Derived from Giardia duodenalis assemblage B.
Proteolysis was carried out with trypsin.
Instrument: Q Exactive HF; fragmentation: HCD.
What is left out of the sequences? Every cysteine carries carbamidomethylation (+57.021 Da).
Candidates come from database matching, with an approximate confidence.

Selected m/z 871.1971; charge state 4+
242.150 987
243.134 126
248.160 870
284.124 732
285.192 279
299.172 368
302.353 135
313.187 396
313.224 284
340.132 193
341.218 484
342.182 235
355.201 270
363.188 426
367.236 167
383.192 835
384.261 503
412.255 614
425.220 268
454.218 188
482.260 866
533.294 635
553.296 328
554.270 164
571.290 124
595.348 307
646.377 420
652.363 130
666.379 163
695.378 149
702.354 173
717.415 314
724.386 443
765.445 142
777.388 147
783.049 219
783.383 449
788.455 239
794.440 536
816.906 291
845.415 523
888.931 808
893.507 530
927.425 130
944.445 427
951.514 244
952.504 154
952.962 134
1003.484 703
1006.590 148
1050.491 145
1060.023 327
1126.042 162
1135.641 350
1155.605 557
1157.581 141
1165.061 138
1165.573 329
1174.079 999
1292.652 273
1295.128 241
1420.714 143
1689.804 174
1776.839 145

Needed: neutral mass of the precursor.
Applying (m/z − 1.00728) × 4 yields 3480.759 Da.

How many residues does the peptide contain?
A total of 34 residues.

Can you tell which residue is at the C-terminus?
K, lysine.

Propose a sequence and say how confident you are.
AGIVAPADVVIEPMLTQSGPDQHGFYAALGIDTK 0.99

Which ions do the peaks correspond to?
* 242.15 = b3
* 243.13 = int. IE
* 248.16 = y2
* 284.12 = int. PAD
* 313.19 = int. AALG
* 313.22 = a4
* 341.22 = b4
* 342.18 = int. PML
* 363.19 = y3
* 383.19 = int. PADV
* 384.26 = a5
* 412.26 = b5
* 482.26 = int. PADVV
* 533.29 = y5
* 571.29 = int. PMLTQ
* 595.35 = int. PADVVI
* 646.38 = y6
* 695.38 = b8
* 702.35 = y13-NH3 2+
* 717.42 = y7
* 783.05 = y22 3+
* 783.38 = y22 3+ iso1
* 788.46 = y8
* 794.44 = b9
* 816.91 = y15 2+
* 845.42 = y16 2+
* 888.93 = y17 2+
* 893.51 = b10
* 944.45 = y18-NH3 2+
* 951.51 = y9
* 952.96 = y18 2+
* 1003.48 = y19 2+
* 1006.59 = b11
* 1060.02 = y20 2+
* 1135.64 = b12
* 1155.61 = y11
* 1165.06 = y22-H2O 2+
* 1165.57 = y22-NH3 2+
* 1174.08 = y22 2+
* 1292.65 = y12
* 1295.13 = y24 2+
* 1420.71 = y13
* 1689.80 = y16
* 1776.84 = y17

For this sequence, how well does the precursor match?
m/z (calc) = 871.1973; error = -0.2 ppm.